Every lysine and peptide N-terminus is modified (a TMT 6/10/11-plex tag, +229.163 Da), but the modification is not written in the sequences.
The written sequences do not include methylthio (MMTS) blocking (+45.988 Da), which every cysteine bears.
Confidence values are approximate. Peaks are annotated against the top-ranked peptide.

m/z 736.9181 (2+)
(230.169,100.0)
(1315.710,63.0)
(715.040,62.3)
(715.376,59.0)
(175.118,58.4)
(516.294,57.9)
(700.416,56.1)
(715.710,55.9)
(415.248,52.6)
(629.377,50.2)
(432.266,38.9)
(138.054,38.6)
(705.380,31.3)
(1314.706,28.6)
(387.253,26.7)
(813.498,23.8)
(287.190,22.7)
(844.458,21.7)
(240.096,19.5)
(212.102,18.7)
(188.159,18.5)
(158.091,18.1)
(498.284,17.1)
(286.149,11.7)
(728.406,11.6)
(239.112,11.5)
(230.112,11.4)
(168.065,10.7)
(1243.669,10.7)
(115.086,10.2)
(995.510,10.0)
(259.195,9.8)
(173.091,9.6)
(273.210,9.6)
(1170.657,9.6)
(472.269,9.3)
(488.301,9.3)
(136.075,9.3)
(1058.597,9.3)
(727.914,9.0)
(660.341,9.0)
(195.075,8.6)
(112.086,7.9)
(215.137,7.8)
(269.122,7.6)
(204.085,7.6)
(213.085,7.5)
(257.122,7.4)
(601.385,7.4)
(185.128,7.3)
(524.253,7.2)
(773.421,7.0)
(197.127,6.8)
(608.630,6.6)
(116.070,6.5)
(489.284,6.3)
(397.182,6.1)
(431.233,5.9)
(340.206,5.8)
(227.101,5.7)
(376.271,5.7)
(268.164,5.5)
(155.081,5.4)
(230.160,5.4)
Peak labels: 112.09 is imm R-NH3, 158.09 is y1-NH3, 175.12 is y1, 230.17 is whole tag, 259.20 is a1, 286.15 is y2-NH3, 287.19 is b1, 387.25 is a2, 415.25 is b2, 431.23 is y3, 488.30 is a3, 498.28 is b3-H2O, 516.29 is b3, 601.39 is a4, 629.38 is b4, 660.34 is y5, 700.42 is b5, 727.91 is p-H2O 2+, 728.41 is p-NH3 2+, 773.42 is y6, 813.50 is b6, 844.46 is y7, 1058.60 is y9, 1170.66 is b9
Top candidate: GQTLALTQQQR
ID confidence: 99%
PTMs: only the fixed ones | Formula: C59[13C]4H110N19[15N]O20 | Calculated monoisotopic mass: 1471.8310 Da | Matched intensity: 48% | Bonds covered: 9 of 10 | Residues the ladder does not order: T7-Q8

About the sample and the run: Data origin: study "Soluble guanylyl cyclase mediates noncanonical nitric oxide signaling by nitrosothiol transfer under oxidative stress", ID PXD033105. The study covers Mus musculus and Rattus norvegicus. enzyme=trypsin. MS instrument: Q Exactive HF.